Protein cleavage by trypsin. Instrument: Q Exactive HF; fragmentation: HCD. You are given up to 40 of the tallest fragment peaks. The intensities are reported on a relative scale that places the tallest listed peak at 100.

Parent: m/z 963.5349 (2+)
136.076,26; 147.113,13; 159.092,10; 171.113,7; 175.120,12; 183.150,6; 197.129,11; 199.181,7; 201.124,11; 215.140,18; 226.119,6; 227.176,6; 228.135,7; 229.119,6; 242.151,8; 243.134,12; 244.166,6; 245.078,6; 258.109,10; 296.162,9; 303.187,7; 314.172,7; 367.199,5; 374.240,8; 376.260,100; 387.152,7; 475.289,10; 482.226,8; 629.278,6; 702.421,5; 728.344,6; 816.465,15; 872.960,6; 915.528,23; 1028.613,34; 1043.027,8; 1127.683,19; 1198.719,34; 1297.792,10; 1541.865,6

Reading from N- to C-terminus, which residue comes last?
K, lysine.

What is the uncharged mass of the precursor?
Evaluating 2 × (m/z − 1.00728) gives 1925.055 Da.

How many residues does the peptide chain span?
A total of 19 residues.

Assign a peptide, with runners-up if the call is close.
EIAADEVAVIVNNLTGGIK - 0.99

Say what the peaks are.
1198.719 -> y(12) | 1028.613 -> y(10) | 915.528 -> y(9) | 1127.683 -> y(11) | 215.140 -> a(2) | 816.465 -> y(8) | 147.113 -> y(1) | 243.134 -> b(2) | 201.124 -> int. EV-CO | 475.289 -> y(5) | 258.109 -> int. AAD | 1297.792 -> y(13) | 296.162 -> b(3)-H2O | 482.226 -> b(5)-H2O | 374.240 -> y(4) | 314.172 -> b(3) | 228.135 -> int. NL | 171.113 -> int. VA | 387.152 -> int. AADE | 245.078 -> int. DE | 728.344 -> b(7) | 629.278 -> b(6) | 229.119 -> int. EV | 1541.865 -> y(15) | 702.421 -> y(7) | 367.199 -> b(4)-H2O

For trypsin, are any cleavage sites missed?
Missed cleavages: none.

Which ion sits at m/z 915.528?
m/z: 915.528 | Ion: y(9) | Description: the last 9 residues (VNNLTGGIK), charge 1+